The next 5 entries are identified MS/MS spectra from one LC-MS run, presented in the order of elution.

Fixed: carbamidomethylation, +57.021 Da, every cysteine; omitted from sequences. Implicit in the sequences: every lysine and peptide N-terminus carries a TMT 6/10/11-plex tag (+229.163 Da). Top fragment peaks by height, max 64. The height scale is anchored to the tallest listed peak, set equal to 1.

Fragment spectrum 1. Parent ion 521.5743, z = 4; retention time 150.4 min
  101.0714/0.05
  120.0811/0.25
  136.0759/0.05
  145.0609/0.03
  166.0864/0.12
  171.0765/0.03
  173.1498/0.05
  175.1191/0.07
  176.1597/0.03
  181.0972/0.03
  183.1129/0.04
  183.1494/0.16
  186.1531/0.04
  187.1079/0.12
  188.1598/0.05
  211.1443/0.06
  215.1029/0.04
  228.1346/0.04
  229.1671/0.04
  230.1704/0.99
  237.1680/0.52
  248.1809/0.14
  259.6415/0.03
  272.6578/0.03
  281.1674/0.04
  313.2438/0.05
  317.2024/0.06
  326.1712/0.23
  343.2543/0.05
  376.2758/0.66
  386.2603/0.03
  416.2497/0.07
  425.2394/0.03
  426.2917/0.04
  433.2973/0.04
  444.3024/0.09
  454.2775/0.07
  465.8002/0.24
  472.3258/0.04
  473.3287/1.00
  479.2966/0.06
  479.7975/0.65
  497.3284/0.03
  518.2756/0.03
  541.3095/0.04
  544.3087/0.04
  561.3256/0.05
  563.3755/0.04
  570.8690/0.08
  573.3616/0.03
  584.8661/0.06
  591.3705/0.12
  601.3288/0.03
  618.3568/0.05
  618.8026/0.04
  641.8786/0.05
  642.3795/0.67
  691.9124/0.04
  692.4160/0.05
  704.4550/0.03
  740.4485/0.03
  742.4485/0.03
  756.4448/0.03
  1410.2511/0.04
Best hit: WQGKPIDVQVPK selected as M+1
ID confidence: 99%
Formula: C89[13C]12H163N20[15N]3O23 | Residues the ladder does not order: P5-I6, Q9-V10
Identified fragments:
  101.0714/0.05 immonium Q
  120.0811/0.25 ?
  136.0759/0.05 ?
  145.0609/0.03 ?
  166.0864/0.12 ?
  171.0765/0.03 ?
  173.1498/0.05 ?
  175.1191/0.07 ?
  176.1597/0.03 ?
  181.0972/0.03 ?
  183.1129/0.04 ?
  183.1494/0.16 int. PI-CO
  186.1531/0.04 ?
  187.1079/0.12 int. DV-CO
  188.1598/0.05 ?
  211.1443/0.06 int. PI
  215.1029/0.04 int. DV
  228.1346/0.04 int. VQ
  229.1671/0.04 ?
  230.1704/0.99 tag ion
  237.1680/0.52 y2 2+
  248.1809/0.14 ?
  259.6415/0.03 ?
  272.6578/0.03 ?
  281.1674/0.04 ?
  313.2438/0.05 ?
  317.2024/0.06 ?
  326.1712/0.23 int. PID
  343.2543/0.05 ?
  376.2758/0.66 y1
  386.2603/0.03 ?
  416.2497/0.07 b1
  425.2394/0.03 int. PIDV
  426.2917/0.04 ?
  433.2973/0.04 ?
  444.3024/0.09 ?
  454.2775/0.07 ?
  465.8002/0.24 ?
  472.3258/0.04 ?
  473.3287/1.00 y2
  479.2966/0.06 ?
  479.7975/0.65 b4 2+
  497.3284/0.03 ?
  518.2756/0.03 ?
  541.3095/0.04 ?
  544.3087/0.04 b2
  561.3256/0.05 ?
  563.3755/0.04 ?
  570.8690/0.08 ?
  573.3616/0.03 ?
  584.8661/0.06 b6 2+
  591.3705/0.12 ?
  601.3288/0.03 b3
  618.3568/0.05 ?
  618.8026/0.04 ?
  641.8786/0.05 ?
  642.3795/0.67 b7 2+
  691.9124/0.04 b8 2+
  692.4160/0.05 b8 2+ isotope
  704.4550/0.03 ?
  740.4485/0.03 ?
  742.4485/0.03 ?
  756.4448/0.03 ?
  1410.2511/0.04 ?

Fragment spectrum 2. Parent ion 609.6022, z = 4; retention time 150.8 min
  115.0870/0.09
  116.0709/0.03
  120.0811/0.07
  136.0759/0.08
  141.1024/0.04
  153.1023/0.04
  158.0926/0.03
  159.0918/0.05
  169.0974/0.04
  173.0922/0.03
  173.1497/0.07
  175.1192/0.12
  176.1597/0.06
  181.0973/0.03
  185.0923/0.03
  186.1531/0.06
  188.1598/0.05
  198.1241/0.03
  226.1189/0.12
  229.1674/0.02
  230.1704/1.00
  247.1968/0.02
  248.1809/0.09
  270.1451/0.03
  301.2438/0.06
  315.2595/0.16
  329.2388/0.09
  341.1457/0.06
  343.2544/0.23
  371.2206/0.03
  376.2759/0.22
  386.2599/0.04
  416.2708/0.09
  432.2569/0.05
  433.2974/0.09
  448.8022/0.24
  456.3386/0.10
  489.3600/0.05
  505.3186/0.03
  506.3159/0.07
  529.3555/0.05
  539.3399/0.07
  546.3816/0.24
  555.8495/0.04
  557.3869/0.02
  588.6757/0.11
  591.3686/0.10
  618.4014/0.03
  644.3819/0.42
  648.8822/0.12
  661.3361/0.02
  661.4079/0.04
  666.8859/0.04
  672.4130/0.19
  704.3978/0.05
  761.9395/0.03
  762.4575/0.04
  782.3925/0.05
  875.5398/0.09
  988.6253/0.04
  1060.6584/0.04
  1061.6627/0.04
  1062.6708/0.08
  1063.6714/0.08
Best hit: VSIDPATPQDAVDKYK selected as M+1
ID confidence: 99%
Formula: C101[13C]12H183N22[15N]3O33 | Residues the ladder does not order: P5-Q9
Identified fragments:
  115.0870/0.09 ?
  116.0709/0.03 ?
  120.0811/0.07 ?
  136.0759/0.08 immonium Y
  141.1024/0.04 ?
  153.1023/0.04 ?
  158.0926/0.03 ?
  159.0918/0.05 ?
  169.0974/0.04 ?
  173.0922/0.03 ?
  173.1497/0.07 ?
  175.1192/0.12 ?
  176.1597/0.06 ?
  181.0973/0.03 ?
  185.0923/0.03 ?
  186.1531/0.06 ?
  188.1598/0.05 ?
  198.1241/0.03 ?
  226.1189/0.12 ?
  229.1674/0.02 ?
  230.1704/1.00 tag ion
  247.1968/0.02 ?
  248.1809/0.09 ?
  270.1451/0.03 int. PAT
  301.2438/0.06 a1
  315.2595/0.16 ?
  329.2388/0.09 b1
  341.1457/0.06 int. PQD
  343.2544/0.23 ?
  371.2206/0.03 ?
  376.2759/0.22 y1
  386.2599/0.04 ?
  416.2708/0.09 b2
  432.2569/0.05 ?
  433.2974/0.09 ?
  448.8022/0.24 y3 2+
  456.3386/0.10 ?
  489.3600/0.05 ?
  505.3186/0.03 ?
  506.3159/0.07 y4 2+
  529.3555/0.05 b3
  539.3399/0.07 y2
  546.3816/0.24 ?
  555.8495/0.04 y5 2+
  557.3869/0.02 ?
  588.6757/0.11 ?
  591.3686/0.10 y6 2+
  618.4014/0.03 ?
  644.3819/0.42 b4
  648.8822/0.12 y7 2+
  661.3361/0.02 ?
  661.4079/0.04 ?
  666.8859/0.04 ?
  672.4130/0.19 ?
  704.3978/0.05 y8-NH3 2+
  761.9395/0.03 ?
  762.4575/0.04 ?
  782.3925/0.05 ?
  875.5398/0.09 ?
  988.6253/0.04 ?
  1060.6584/0.04 ?
  1061.6627/0.04 ?
  1062.6708/0.08 ?
  1063.6714/0.08 ?

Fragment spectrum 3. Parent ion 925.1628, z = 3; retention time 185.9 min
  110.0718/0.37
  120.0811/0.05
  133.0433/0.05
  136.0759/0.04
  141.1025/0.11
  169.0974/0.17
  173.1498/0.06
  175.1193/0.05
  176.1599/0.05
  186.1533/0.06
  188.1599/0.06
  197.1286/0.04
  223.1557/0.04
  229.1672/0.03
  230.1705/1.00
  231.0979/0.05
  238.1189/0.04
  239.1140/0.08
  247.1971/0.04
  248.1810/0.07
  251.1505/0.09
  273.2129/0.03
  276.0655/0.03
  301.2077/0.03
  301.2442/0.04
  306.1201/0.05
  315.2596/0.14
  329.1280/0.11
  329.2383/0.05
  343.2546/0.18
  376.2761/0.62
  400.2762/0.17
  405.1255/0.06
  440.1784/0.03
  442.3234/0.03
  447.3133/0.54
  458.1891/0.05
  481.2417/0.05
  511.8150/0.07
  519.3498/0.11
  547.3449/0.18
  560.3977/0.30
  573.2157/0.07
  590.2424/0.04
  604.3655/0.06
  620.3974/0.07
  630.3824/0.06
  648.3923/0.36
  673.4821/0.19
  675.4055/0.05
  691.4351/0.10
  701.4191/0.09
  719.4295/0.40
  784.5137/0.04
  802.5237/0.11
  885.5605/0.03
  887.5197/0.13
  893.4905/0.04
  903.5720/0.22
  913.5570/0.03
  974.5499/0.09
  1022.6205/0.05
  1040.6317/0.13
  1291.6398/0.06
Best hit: LGFTAPASSDDCPALHTELLAK selected as M+1
ID confidence: 99%
Formula: C117[13C]8H200N28[15N]2O38S | Residues the ladder does not order: P6-A7, S9-D11, C12-L15
Identified fragments:
  110.0718/0.37 immonium H
  120.0811/0.05 immonium F
  133.0433/0.05 immonium C(cam)
  136.0759/0.04 ?
  141.1025/0.11 int. AP-CO
  169.0974/0.17 int. AP
  173.1498/0.06 ?
  175.1193/0.05 ?
  176.1599/0.05 ?
  186.1533/0.06 ?
  188.1599/0.06 ?
  197.1286/0.04 ?
  223.1557/0.04 int. LH-CO
  229.1672/0.03 ?
  230.1705/1.00 tag ion
  231.0979/0.05 int. TE
  238.1189/0.04 ?
  239.1140/0.08 int. HT
  247.1971/0.04 ?
  248.1810/0.07 ?
  251.1505/0.09 int. LH
  273.2129/0.03 ?
  276.0655/0.03 int. DC
  301.2077/0.03 ?
  301.2442/0.04 ?
  306.1201/0.05 ?
  315.2596/0.14 a1
  329.1280/0.11 int. CPA
  329.2383/0.05 ?
  343.2546/0.18 b1
  376.2761/0.62 y1
  400.2762/0.17 b2
  405.1255/0.06 int. SSDD
  440.1784/0.03 ?
  442.3234/0.03 ?
  447.3133/0.54 y2
  458.1891/0.05 int. PASSD
  481.2417/0.05 int. LHTE
  511.8150/0.07 y7-H2O 2+
  519.3498/0.11 a3
  547.3449/0.18 b3
  560.3977/0.30 y3
  573.2157/0.07 int. PASSDD
  590.2424/0.04 ?
  604.3655/0.06 y9-NH3 2+
  620.3974/0.07 a4
  630.3824/0.06 b4-H2O
  648.3923/0.36 b4
  673.4821/0.19 y4
  675.4055/0.05 ?
  691.4351/0.10 a5
  701.4191/0.09 b5-H2O
  719.4295/0.40 b5
  784.5137/0.04 y5-H2O
  802.5237/0.11 y5
  885.5605/0.03 y6-H2O
  887.5197/0.13 b7
  893.4905/0.04 ?
  903.5720/0.22 y6
  913.5570/0.03 ?
  974.5499/0.09 b8
  1022.6205/0.05 y7-H2O
  1040.6317/0.13 y7
  1291.6398/0.06 b11

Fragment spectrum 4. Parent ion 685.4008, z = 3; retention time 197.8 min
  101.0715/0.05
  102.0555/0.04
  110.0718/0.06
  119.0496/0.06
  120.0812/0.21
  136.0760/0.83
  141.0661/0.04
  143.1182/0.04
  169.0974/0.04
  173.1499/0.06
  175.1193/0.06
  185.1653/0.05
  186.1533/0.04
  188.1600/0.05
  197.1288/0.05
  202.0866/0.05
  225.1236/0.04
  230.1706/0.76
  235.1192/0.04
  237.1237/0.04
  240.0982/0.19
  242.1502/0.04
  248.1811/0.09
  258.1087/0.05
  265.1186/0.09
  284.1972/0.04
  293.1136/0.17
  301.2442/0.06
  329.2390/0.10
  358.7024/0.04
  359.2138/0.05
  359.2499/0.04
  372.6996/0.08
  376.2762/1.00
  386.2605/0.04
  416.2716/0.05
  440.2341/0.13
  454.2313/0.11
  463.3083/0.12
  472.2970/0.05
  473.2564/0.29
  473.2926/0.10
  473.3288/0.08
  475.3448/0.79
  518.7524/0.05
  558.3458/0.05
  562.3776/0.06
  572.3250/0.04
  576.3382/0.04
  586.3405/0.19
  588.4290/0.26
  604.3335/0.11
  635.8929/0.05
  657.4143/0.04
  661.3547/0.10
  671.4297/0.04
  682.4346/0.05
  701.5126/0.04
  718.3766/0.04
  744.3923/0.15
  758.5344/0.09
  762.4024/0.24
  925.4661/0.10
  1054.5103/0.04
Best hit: VSGMGTYEQLGLIVK selected as M+1
ID confidence: 99%
Formula: C87[13C]8H159N19[15N]2O26S | Residues the ladder does not order: Q9-L10
Identified fragments:
  101.0715/0.05 immonium Q
  102.0555/0.04 immonium E
  110.0718/0.06 ?
  119.0496/0.06 ?
  120.0812/0.21 ?
  136.0760/0.83 immonium Y
  141.0661/0.04 ?
  143.1182/0.04 ?
  169.0974/0.04 ?
  173.1499/0.06 ?
  175.1193/0.06 ?
  185.1653/0.05 ?
  186.1533/0.04 ?
  188.1600/0.05 ?
  197.1288/0.05 ?
  202.0866/0.05 ?
  225.1236/0.04 ?
  230.1706/0.76 tag ion
  235.1192/0.04 ?
  237.1237/0.04 int. TY-CO
  240.0982/0.19 int. EQ-H2O
  242.1502/0.04 int. QL
  248.1811/0.09 ?
  258.1087/0.05 int. EQ
  265.1186/0.09 int. TY
  284.1972/0.04 int. LGL
  293.1136/0.17 int. YE
  301.2442/0.06 a1
  329.2390/0.10 b1
  358.7024/0.04 ?
  359.2138/0.05 ?
  359.2499/0.04 y1-NH3
  372.6996/0.08 ?
  376.2762/1.00 y1
  386.2605/0.04 ?
  416.2716/0.05 b2
  440.2341/0.13 ?
  454.2313/0.11 ?
  463.3083/0.12 ?
  472.2970/0.05 ?
  473.2564/0.29 ?
  473.2926/0.10 b3
  473.3288/0.08 ?
  475.3448/0.79 y2
  518.7524/0.05 ?
  558.3458/0.05 ?
  562.3776/0.06 ?
  572.3250/0.04 ?
  576.3382/0.04 a4
  586.3405/0.19 ?
  588.4290/0.26 y3
  604.3335/0.11 b4
  635.8929/0.05 ?
  657.4143/0.04 ?
  661.3547/0.10 b5
  671.4297/0.04 ?
  682.4346/0.05 ?
  701.5126/0.04 y4
  718.3766/0.04 ?
  744.3923/0.15 b6-H2O
  758.5344/0.09 y5
  762.4024/0.24 b6
  925.4661/0.10 b7
  1054.5103/0.04 b8

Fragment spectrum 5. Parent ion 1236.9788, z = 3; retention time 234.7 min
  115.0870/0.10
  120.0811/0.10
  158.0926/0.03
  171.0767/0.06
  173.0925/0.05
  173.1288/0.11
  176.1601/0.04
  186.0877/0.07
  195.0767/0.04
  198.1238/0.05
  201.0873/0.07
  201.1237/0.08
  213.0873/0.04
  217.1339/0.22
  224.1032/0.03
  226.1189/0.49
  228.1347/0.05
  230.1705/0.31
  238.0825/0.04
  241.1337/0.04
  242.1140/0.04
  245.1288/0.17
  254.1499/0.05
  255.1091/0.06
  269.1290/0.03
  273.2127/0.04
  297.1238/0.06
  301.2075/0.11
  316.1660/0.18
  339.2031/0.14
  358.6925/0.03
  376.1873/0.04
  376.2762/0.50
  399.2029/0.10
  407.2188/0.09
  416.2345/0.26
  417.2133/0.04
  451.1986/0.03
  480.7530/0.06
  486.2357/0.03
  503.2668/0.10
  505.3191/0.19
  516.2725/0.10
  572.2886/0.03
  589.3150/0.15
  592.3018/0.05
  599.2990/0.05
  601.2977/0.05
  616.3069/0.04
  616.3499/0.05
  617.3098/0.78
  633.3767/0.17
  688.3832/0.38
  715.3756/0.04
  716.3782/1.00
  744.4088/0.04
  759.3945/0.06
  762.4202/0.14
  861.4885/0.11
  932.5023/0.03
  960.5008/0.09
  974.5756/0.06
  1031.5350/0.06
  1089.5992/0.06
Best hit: ADSNVPFATSLNASLAETDPQLFDIVEQEK selected as M+1
ID confidence: 90%
Formula: C158[13C]8H261N37[15N]2O56 | Residues the ladder does not order: P6-F7, T9-F23
Identified fragments:
  115.0870/0.10 ?
  120.0811/0.10 immonium F
  158.0926/0.03 int. NA-CO
  171.0767/0.06 ?
  173.0925/0.05 int. AT
  173.1288/0.11 int. SL-CO
  176.1601/0.04 ?
  186.0877/0.07 int. NA
  195.0767/0.04 ?
  198.1238/0.05 int. PQ-CO
  201.0873/0.07 int. AE
  201.1237/0.08 int. SL
  213.0873/0.04 int. DP
  217.1339/0.22 int. PF-CO
  224.1032/0.03 ?
  226.1189/0.49 int. PQ
  228.1347/0.05 int. LN
  230.1705/0.31 tag ion
  238.0825/0.04 ?
  241.1337/0.04 ?
  242.1140/0.04 ?
  245.1288/0.17 int. PF
  254.1499/0.05 ?
  255.1091/0.06 ?
  269.1290/0.03 ?
  273.2127/0.04 a1
  297.1238/0.06 ?
  301.2075/0.11 b1
  316.1660/0.18 int. PFA
  339.2031/0.14 int. PQL
  358.6925/0.03 ?
  376.1873/0.04 int. LFD
  376.2762/0.50 y1
  399.2029/0.10 ?
  407.2188/0.09 ?
  416.2345/0.26 b2
  417.2133/0.04 int. PFAT
  451.1986/0.03 ?
  480.7530/0.06 ?
  486.2357/0.03 ?
  503.2668/0.10 b3
  505.3191/0.19 y2
  516.2725/0.10 ?
  572.2886/0.03 ?
  589.3150/0.15 a4
  592.3018/0.05 ?
  599.2990/0.05 b4-H2O
  601.2977/0.05 int. PQLFD
  616.3069/0.04 ?
  616.3499/0.05 y3-NH3
  617.3098/0.78 b4
  633.3767/0.17 y3
  688.3832/0.38 a5
  715.3756/0.04 ?
  716.3782/1.00 b5
  744.4088/0.04 y4-H2O
  759.3945/0.06 ?
  762.4202/0.14 y4
  861.4885/0.11 y5
  932.5023/0.03 a7
  960.5008/0.09 b7
  974.5756/0.06 y6
  1031.5350/0.06 b8
  1089.5992/0.06 y7

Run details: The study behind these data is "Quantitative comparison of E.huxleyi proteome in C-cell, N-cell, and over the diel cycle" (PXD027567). The biological source of the sample is Emiliania huxleyi. Quantitative TMT proteomics of whole-cell Emiliania huxleyi proteome over a 24 hour light/dark cycle, and comparing calcifying C-cells with non-calcifying N-cells. The design samples time points across the diel cycle. The peptides result from digestion with trypsin. Fragment spectra were generated by HCD and measured on Q Exactive HF.